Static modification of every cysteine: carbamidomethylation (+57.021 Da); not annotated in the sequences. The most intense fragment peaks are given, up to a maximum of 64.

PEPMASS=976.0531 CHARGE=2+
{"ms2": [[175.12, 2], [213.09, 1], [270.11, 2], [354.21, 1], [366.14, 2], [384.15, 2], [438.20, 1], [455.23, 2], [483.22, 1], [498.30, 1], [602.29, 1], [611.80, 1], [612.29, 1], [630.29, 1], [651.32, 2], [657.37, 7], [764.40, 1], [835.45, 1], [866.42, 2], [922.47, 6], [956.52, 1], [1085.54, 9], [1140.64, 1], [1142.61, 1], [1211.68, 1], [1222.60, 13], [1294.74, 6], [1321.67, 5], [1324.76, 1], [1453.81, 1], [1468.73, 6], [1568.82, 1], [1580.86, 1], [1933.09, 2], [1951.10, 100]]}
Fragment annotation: 175.12 y1 +R; 657.37 y6; 956.52 y9 +LAD; 1140.64 y11 +AL; 1211.68 y12 +A; 1324.76 y13 +L; 1453.81 y14 +E; 1568.82 y15 +D; 498.30 b4; 1294.74 b12; 1580.86 b15 +SQA; 354.21 y3-NH3; 1951.10 precursor
Shortlist:
#1 LLRDELAALLADSQAPVR (confidence 0.90)
Formula: C85H147N25O27 | Monoisotopic mass: 1950.0898 Da | Precursor error: +0.9 ppm | Explained intensity: 66% | Bonds covered: 9 of 17 | Organism: Streptomyces rimosus | Order not fixed by the main ion series: L1-R3, A8-L9, L10-D12, S13-A15, P16-V17

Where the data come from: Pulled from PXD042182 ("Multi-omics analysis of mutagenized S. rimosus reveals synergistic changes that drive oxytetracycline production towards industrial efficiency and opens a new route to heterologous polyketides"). Biological source: Streptomyces rimosus subsp. rimosus. Sample details: material: cells. Proteins were subjected to digestion with trypsin. Measured on Q Exactive HF. Peaks come from MaxQuant's processed lists, in which most multiply charged fragments are given as 1+.